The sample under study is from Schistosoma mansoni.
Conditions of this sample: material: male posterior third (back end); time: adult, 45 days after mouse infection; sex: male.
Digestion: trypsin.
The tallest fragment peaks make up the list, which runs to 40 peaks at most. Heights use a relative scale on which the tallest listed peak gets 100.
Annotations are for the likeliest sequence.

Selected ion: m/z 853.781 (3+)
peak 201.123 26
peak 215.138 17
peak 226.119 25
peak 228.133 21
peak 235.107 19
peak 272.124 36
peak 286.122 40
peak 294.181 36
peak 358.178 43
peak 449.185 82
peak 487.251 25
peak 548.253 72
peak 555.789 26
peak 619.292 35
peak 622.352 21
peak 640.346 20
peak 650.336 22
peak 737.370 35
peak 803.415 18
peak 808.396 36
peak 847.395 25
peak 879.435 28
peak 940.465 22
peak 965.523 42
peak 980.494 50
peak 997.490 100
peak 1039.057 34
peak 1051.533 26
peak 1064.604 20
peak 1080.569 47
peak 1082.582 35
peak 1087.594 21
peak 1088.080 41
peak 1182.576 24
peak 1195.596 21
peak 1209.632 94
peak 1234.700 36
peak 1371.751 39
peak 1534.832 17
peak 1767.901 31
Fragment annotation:
- 272.12: b3
- 294.18: y2
- 622.35: y5
- 640.35: internal PPFANL
- 965.52: y8
- 1039.06: y18^2+
- 1064.60: y9
- 1087.59: y19^2+
- 1234.70: y11
- 1371.75: y12
- 1534.83: y13
Shortlist:
1. DGVNPPFANLYHGLVLTESQLFK - 0.90
Mods: none; Calculated monoisotopic mass: 2558.3169 Da; Matched intensity: 23%; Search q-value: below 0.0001; Source protein: GrpE protein homolog (A0A3Q0KGT2); Protein positions: 135-157; Species: Schistosoma mansoni